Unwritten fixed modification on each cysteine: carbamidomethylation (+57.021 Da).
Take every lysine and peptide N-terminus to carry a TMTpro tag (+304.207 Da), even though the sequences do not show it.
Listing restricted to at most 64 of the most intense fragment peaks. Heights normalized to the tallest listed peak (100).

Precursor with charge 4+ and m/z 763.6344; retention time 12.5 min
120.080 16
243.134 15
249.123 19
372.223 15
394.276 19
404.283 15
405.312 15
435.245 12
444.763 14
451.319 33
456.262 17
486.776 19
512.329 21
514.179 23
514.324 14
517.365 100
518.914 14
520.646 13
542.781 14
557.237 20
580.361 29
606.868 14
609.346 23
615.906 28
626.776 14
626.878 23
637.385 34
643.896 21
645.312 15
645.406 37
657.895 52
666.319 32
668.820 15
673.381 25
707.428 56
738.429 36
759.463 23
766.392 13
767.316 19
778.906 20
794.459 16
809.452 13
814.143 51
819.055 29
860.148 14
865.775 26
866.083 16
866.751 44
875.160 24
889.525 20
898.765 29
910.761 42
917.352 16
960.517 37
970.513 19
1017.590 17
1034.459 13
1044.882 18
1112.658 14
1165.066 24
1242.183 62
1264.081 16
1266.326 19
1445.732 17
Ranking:
* VIQNEFTVGEECELETMTGEK | very likely
Modifications: only the fixed ones | Calculated mass: 3050.5073 Da | Matched intensity: 20% | Neutral mass: 3050.508 Da | Stretches of unproven order: Q3-N4, E5-E15
Matched peaks: y1 451.319; y2 580.361; y3 637.385; y4 738.429; y5^2 435.245; y6 970.513; b1 404.283; b2 517.365; b4 759.463; imm(F) 120.080

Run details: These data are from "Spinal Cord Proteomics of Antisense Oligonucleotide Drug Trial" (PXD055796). The biological material was derived from Homo sapiens. Experimental condition: run type: fraction series; material: spinal cord tissue; extract: high-pH reversed-phase peptide fraction; fraction: 57. Proteins were cut into peptides with trypsin. For these measurements the instrument was Orbitrap Astral and fragmentation was done by HCD.